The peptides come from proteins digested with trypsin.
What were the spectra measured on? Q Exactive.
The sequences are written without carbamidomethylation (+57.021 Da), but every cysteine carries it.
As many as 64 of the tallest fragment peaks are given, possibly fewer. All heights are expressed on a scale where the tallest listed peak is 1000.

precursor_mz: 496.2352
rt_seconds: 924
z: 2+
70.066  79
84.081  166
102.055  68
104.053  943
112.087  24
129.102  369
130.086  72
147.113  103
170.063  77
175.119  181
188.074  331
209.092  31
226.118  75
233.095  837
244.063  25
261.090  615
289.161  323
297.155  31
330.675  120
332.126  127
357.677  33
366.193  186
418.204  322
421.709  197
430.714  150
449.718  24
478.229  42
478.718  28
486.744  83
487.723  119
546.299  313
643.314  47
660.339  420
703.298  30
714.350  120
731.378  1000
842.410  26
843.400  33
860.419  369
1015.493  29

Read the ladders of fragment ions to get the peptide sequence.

The precursor is at m/z 496.2352, its charge is 2+, and its neutral mass is 990.456 Da.

y ions, from the C-terminus, starting at water plus a proton (19.018):
y1 175.119: +156.101 = R
y2 289.161: +114.042 = N
y3 418.204: +129.043 = E
y4 546.299: +128.095 = K
y5 660.339: +114.040 = N
y6 731.378: +71.039 = A
y7 860.419: +129.041 = E
Mass difference, last y ion to MH+: 131.04 = M

Take a proton (1.007) as the start and read the b series from the N-terminus:
b2 261.090: +260.083 = maybe E + M; order not shown
b3 332.126: +71.036 = A

Peptide: MEANKENR | calculated mass: 990.455 Da.

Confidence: secure
Matched peaks: Imm-K-NH3 (84.081), Imm-E (102.055), Imm-M (104.053), Imm-R-NH3 (112.087), y1 (175.119), a2 (233.095), b2 (261.090), y2 (289.161), y5++ (330.675), b3 (332.126), y6-NH3++ (357.677), y6++ (366.193), y3 (418.204), y7-H2O++ (421.709), y7++ (430.714), p-NH3++ (487.723), y4 (546.299), y5-NH3 (643.314), y5 (660.339), y6-NH3 (714.350), y6 (731.378), y7-H2O (842.410), y7-NH3 (843.400), y7 (860.419)